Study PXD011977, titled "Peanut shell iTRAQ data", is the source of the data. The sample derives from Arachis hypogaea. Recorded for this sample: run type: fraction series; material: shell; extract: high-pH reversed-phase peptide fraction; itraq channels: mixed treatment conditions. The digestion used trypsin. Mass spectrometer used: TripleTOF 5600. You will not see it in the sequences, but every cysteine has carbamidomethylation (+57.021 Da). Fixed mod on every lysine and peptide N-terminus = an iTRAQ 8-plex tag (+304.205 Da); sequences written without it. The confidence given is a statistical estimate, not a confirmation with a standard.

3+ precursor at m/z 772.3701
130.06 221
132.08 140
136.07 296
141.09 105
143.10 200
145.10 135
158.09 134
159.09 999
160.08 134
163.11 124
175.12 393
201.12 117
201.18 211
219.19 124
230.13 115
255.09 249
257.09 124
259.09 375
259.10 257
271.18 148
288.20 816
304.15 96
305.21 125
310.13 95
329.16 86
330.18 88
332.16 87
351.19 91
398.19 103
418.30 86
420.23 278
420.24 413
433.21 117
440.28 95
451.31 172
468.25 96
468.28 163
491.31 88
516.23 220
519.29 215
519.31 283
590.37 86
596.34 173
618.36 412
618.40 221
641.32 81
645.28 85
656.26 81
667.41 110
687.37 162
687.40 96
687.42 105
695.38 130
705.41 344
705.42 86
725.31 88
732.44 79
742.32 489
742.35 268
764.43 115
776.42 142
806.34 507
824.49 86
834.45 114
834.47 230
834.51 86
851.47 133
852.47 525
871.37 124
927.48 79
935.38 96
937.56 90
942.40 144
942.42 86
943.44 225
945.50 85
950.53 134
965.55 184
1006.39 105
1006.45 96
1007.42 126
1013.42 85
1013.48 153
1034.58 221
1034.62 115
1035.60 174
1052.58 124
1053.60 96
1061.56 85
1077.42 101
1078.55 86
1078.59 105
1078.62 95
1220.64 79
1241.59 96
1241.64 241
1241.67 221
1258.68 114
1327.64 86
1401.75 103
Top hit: DVVSFLSWAAEPEM(+15.99)EER
Confidence: very high
Modified residues: oxidation on M14; Formula: C95[13C]7H155N24[15N]O34S; Explained intensity: 30%; Bonds covered: 10 of 16; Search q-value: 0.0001; Observed mass: 2314.088 Da; Order taken from the database: V3-S4, W8-A10, P12-M14
Peak labels: 175.12 y1 +R, 433.21 y3 +EE, 806.34 y6 +PEM(+15.99), 935.38 y7 +E, 420.24 b1 +D, 519.31 b2 +V, 705.41 b4 +VS, 852.47 b5 +F, 965.55 b6 +L, 1052.58 b7 +S, 158.09 y1-NH3, 645.28 y5-CH4SO, 687.40 b4-H2O, 834.47 b5-H2O, 1034.58 b7-H2O, 1220.64 b8-H2O, 491.31 a2, 590.37 a3, 329.16 int(WAA), 159.09 immonium W, 305.21 tag ion